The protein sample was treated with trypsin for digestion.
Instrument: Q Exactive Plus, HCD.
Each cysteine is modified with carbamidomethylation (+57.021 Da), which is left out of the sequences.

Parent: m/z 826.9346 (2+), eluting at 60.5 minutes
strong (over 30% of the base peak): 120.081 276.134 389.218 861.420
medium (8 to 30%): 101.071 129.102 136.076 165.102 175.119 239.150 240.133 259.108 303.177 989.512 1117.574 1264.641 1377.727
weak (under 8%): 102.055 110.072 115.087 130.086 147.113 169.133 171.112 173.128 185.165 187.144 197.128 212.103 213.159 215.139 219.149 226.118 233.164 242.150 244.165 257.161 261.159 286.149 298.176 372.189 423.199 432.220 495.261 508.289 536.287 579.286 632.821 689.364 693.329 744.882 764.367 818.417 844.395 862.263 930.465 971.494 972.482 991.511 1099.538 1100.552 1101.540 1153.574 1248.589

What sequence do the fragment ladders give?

The precursor sits at m/z 826.9346 with charge 2+, so the neutral mass is 1651.855 Da.

y fragments, read from the C-terminus, starting with one water and one proton (19.018):
y1 175.119: +156.101 = R
y2 303.177: +128.058 = Q
y3 432.220: +129.043 = E
y4 579.286: +147.066 = F
y5 693.329: +114.043 = N
y6 764.367: +71.038 = A
y7 861.420: +97.053 = P
y8 989.512: +128.092 = K
y9 1117.574: +128.062 = Q
y10 1264.641: +147.067 = F
y11 1377.727: +113.086 = L/I
Last y ion to MH+: 275.13 = maybe F + Q, or K + M(+15.99); order not shown

Reading from the N-terminal end, the b series starts at a proton (1.007):
b2 276.134: +275.127 = maybe F + Q, or K + M(+15.99); order not shown
b3 389.218: +113.084 = L/I
b4 536.287: +147.069 = F

Combined: {275.127}LFQKPANFEQR. These steps give only the mass of each gap. Read L as L or I.

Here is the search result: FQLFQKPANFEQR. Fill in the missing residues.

FQ weighs 275.127, for the gap of 275.127.
The whole peptide comes to 1651.847 Da, against 1651.855 measured.

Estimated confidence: secure
Explained peaks: 101.071 is imm(Q), 102.055 is imm(E), 120.081 is imm(F), 175.119 is y1, 233.164 is internal LF-28, 242.150 is internal QL, 257.161 is internal QK, 259.108 is b2-17, 261.159 is internal LF, 276.134 is b2, 286.149 is y2-17, 303.177 is y2, 372.189 is b3-17, 389.218 is b3, 432.220 is y3, 495.261 is y8^2, 508.289 is a4, 536.287 is b4, 579.286 is y4, 632.821 is y10^2, 689.364 is y11^2, 693.329 is y5, 744.882 is y12-17^2, 764.367 is y6, 818.417 is p-17^2, 844.395 is y7-17, 861.420 is y7, 972.482 is y8-17, 989.512 is y8, 1100.552 is y9-17, 1117.574 is y9, 1264.641 is y10, 1377.727 is y11